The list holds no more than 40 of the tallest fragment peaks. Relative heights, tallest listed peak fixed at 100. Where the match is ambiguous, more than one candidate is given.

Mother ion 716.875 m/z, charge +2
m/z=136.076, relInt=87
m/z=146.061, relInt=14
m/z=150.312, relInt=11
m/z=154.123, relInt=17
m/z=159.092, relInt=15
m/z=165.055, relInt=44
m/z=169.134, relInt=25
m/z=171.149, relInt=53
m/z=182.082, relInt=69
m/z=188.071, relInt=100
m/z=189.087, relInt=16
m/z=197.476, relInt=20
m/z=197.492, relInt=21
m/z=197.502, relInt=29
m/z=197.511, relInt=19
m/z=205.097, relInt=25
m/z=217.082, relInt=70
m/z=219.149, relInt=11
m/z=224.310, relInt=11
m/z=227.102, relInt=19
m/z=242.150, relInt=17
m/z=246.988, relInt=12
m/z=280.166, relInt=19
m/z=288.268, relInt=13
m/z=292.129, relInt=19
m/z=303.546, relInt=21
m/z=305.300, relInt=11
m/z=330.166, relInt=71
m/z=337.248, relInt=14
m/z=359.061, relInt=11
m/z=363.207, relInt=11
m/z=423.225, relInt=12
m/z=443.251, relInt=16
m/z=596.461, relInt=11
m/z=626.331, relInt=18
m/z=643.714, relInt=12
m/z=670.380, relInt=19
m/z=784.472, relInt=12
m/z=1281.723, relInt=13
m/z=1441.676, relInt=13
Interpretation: SELLQVSTFFVY (85%); alternatively none of these (15%)
Molecular formula: C69H101N13O20; Matched intensity: 34%; From protein: Histidine-rich glycoprotein (hrg, A0A915VF08); Location: 494-505; Measured neutral mass: 1431.735 Da; Peptide ends: one end was not made by the enzyme
Fragment assignments: imm. Y 136.076 | y1 182.082 | a2 189.087 | b2 217.082 | b3 330.166 | b4 443.251 | b6 670.380

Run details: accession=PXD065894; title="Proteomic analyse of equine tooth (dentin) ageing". The sample was sourced from Equus caballus. Sample details: material: dentin. Digest: trypsin. The data come from Q Exactive HF.